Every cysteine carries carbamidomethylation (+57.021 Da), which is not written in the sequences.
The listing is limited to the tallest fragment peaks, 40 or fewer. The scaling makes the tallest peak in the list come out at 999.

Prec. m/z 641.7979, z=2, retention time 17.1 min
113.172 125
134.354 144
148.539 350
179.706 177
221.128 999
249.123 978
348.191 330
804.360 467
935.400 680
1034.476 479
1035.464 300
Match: TFVMAEEYHR
P(correct): 0.90
Modified residues: none | Elemental formula: C57H83N15O17S | Share of listed intensity explained: 78% | Bond coverage: 3 of 9 | Protein's organism: Xenopus laevis | Measured neutral mass: 1281.581 Da | Stretches of unproven order: T1-F2, A5-R10
Annotated peaks:
113.172 125 ?
134.354 144 ?
148.539 350 ?
179.706 177 ?
221.128 999 a2
249.123 978 b2
348.191 330 b3
804.360 467 y6
935.400 680 y7
1034.476 479 y8
1035.464 300 ?

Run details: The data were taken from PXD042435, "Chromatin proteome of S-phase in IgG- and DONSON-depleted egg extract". The sample derives from Xenopus laevis. Sample conditions: material: egg extract replicating chromatin; fraction: band 06. The digesting enzyme was trypsin. Acquisition was done on Orbitrap Fusion Lumos.